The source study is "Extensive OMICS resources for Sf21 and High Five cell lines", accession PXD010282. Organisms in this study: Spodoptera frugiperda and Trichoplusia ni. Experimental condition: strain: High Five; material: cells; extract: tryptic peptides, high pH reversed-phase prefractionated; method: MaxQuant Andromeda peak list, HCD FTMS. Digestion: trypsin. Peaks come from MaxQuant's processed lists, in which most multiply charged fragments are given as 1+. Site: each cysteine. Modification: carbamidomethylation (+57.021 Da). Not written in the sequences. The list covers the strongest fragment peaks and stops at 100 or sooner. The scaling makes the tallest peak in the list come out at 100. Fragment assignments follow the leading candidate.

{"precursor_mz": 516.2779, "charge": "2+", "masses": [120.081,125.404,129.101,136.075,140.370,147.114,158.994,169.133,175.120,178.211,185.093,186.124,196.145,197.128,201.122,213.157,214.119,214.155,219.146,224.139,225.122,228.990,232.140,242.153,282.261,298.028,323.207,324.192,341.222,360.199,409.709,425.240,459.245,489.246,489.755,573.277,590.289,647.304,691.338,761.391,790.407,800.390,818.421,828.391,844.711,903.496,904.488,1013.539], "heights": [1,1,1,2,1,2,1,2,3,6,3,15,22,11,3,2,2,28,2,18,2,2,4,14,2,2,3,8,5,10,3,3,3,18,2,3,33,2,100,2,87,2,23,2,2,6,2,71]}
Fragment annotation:
691.338,y6
790.407,y7
590.289,y5
214.155,a2
224.139,b2-H2O
489.246,y4
242.153,b2
360.199,y3
324.192,b3-NH3
903.496,y8
341.222,b3
232.140,y2
425.240,b4-NH3
323.207,b3-H2O
175.120,y1
225.122,b2-NH3
First choice: QLVTTEQGR (prob. 0.99)
Mods: none
Monoisotopic mass: 1030.5407 Da
Error: +0.5 ppm
Explained intensity: 63%
Backbone bonds with an ion: 8 of 8
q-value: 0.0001
Order taken from the database: none